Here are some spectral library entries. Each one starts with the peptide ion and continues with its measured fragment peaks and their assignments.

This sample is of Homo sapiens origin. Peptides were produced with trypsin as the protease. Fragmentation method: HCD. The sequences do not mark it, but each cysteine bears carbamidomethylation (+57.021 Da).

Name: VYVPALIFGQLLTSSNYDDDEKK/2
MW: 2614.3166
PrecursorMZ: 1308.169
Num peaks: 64
235.144 47 a2
263.139 79 b2
268.165 10 int(VPA)
275.208 16 y2
282.181 81 int(PAL)
326.171 12
362.207 14 b3
367.269 29
381.247 15 int(VPAL)
386.238 11 y3-H2O
395.265 42 int(PALI)
404.249 10 y3
494.334 17
519.277 21 y4
542.334 16 int(PALIF)
544.313 34
634.305 24 y5
641.402 10
643.381 35 b6
653.383 8
657.396 37
727.413 20
749.326 17 y6
756.464 25 b7
804.463 12
840.498 25
848.417 8
903.531 9 b8
912.397 10 y7
953.583 14
1026.442 16 y8
1088.611 8 b10
1113.465 24 y9
1118.558 12 y20-H2O²⁺
1119.058 18 y20-NH3²⁺
1121.552 9
1127.562 100 y20²⁺
1177.097 9 y21²⁺
1177.597 16 y21²⁺ iso1
1200.498 50 y10
1201.478 23
1202.709 9
1286.618 36
1299.664 9
1300.149 9
1301.546 67 y11
1303.564 11
1414.629 55 y12
1510.701 8
1527.717 37 y13
1622.815 11
1631.797 18
1632.762 15
1638.760 8
1641.808 8
1655.772 9 y14
1656.781 14 y14 iso1
1712.792 65 y15
1842.856 9
1859.864 85 y16
1972.981 38
1973.956 33
2087.016 8
2254.105 27 y20
Confidence in the match: almost certain

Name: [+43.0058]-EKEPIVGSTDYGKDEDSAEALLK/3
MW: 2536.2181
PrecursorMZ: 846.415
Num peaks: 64
183.149 43 int(PI-CO)
211.144 21 int(PI)
215.102 6
227.102 9 int(EP)
229.118 5
238.118 11
240.134 9
260.196 15 y2
266.113 36
283.140 46 b2-H2O
284.121 23 b2-NH3
285.155 12
294.180 5
301.151 15 b2
310.212 10 int(PIV)
312.119 5
314.170 6 int(EAL)
369.176 6
373.279 7 y3
387.185 9
395.155 15
412.181 24 b3-H2O
413.164 12 b3-NH3
430.192 24 b3
443.214 15
444.317 10 y4
460.201 5
467.260 6
492.206 11
509.235 5 b4-H2O
577.299 6
594.322 8
605.290 5
622.318 6 b5-H2O
638.325 5 y12²⁺
670.338 8
703.352 19 y20³⁺
719.859 13 y13²⁺
731.429 16 y7
739.374 5
777.365 6 y14²⁺
828.393 6
868.382 12
871.411 10 y16²⁺
890.915 6 y17-H2O²⁺
899.919 72 y17²⁺
925.425 5
949.453 68 y18²⁺
975.484 7
1005.996 9 y19²⁺
1045.518 7 y20-H2O²⁺
1054.524 100 y20²⁺
1090.525 19 y10
1097.497 42
1110.045 11 y21-H2O²⁺
1119.042 26 y21²⁺
1149.534 25
1275.645 15 y12
1297.622 11
1377.626 7
1410.679 7
1438.700 9 y13
1799.845 7
1800.826 6
Confidence in the match: almost certain

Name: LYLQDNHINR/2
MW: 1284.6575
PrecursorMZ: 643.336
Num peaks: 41
101.071 16 immonium Q
113.128 8
129.101 11
136.075 55 immonium Y
147.113 11
150.856 11
157.682 9
159.248 9
164.311 10
167.080 11
175.054 10
180.380 10
206.792 8
216.018 11
216.978 9
220.310 9
245.488 11
246.115 9
249.158 100 a2
277.155 72 b2
289.159 12 y2
402.249 13 y3
440.204 19 y7-NH3²⁺
448.720 15 y7²⁺
477.171 10
505.262 52 y8²⁺
525.360 9
525.462 10
586.790 39 y9²⁺
587.303 17
596.381 9
634.753 12
653.348 22 y5
683.904 9
745.149 11
768.372 57 y6
896.428 88 y7
1003.468 11
1009.516 98 y8
1027.268 9
1085.632 10
Confidence in the match: almost certain